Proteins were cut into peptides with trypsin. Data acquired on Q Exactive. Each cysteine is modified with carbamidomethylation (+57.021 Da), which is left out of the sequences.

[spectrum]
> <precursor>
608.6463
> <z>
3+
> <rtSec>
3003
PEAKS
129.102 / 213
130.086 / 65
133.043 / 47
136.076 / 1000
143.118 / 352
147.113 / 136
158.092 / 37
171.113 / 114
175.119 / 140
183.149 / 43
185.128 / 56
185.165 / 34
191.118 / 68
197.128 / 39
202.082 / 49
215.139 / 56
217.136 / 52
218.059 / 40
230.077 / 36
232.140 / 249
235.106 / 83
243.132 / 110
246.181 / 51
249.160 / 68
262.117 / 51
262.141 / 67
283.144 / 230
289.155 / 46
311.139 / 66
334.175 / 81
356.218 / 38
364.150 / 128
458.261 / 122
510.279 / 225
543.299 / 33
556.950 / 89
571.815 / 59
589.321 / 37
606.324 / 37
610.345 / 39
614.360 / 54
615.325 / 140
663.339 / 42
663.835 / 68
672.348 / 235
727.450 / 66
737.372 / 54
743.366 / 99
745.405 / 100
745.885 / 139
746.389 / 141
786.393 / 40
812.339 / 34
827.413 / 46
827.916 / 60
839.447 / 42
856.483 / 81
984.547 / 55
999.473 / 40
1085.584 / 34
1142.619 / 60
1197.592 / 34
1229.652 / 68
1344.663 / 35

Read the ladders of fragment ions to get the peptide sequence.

The precursor sits at m/z 608.6463 with charge 3+, so the neutral mass is 1822.917 Da.

The y ladder begins at 19.018 (water plus a proton) and is read from the C-terminus:
y1 147.113: +128.095 = K
y2 262.141: +115.028 = D
y4 458.261: +196.120 = a gap that could be P + V
y5 614.360: +156.099 = R
y6 727.450: +113.090 = L/I
y7 856.483: +129.033 = E
y8 984.547: +128.064 = Q
y9 1085.584: +101.037 = T
y10 1142.619: +57.035 = G
y11 1229.652: +87.033 = S
Subtracting the last y ion from MH+: 594.27 = residues not identified by this step

b ions read from the N-terminal end; the starting point is a proton (1.007):
b2 171.113: +170.106 = a gap that could be A + V, or G + L/I
b3 334.175: +163.062 = Y

Joining the ladders at b 334.175 and y 1229.652: 261.10 = a gap that could be F + N

That gives <gap 170.106>Y<gap 261.10>SGTQELR<gap 196.120>DK; these steps do not settle the rest. Read L as L or I.

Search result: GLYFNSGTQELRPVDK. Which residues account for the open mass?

- GL: calculated 170.106, observed 170.106
- FN: calculated 261.111, observed 261.10
- PV: calculated 196.121, observed 196.120
The peptide's calculated mass is 1822.921 Da.

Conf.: secure, 99%
Peak identities: 147.113 [y(1) +K] | 262.141 [y(2) +D] | 458.261 [y(4) +PV] | 614.360 [y(5) +R] | 727.450 [y(6) +L] | 856.483 [y(7) +E] | 984.547 [y(8) +Q] | 1085.584 [y(9) +T] | 543.299 [y(9)^2+] | 1142.619 [y(10) +G] | 571.815 [y(10)^2+] | 1229.652 [y(11) +S] | 615.325 [y(11)^2+] | 672.348 [y(12)^2+ +N] | 745.885 [y(13)^2+ +F] | 827.413 [y(14)^2+ +Y] | 171.113 [b(2) +GL] | 334.175 [b(3) +Y] | 129.102 [y(1)-H2O] | 130.086 [y(1)-NH3] | 606.324 [y(11)-H2O^2+] | 663.339 [y(12)-H2O^2+] | 663.835 [y(12)-NH3^2+] | 737.372 [y(13)-NH3^2+] | 143.118 [a(2)] | 197.128 [int. PV] | 202.082 [int. NS] | 215.139 [int. EL-CO] | 243.132 [int. EL] | 262.117 [int. FN] | 283.144 [int. YF-CO] | 311.139 [int. YF] | 136.076 [imm(Y)] | 746.389 [y(13)^2+ isotope] | 827.916 [y(14)^2+ isotope]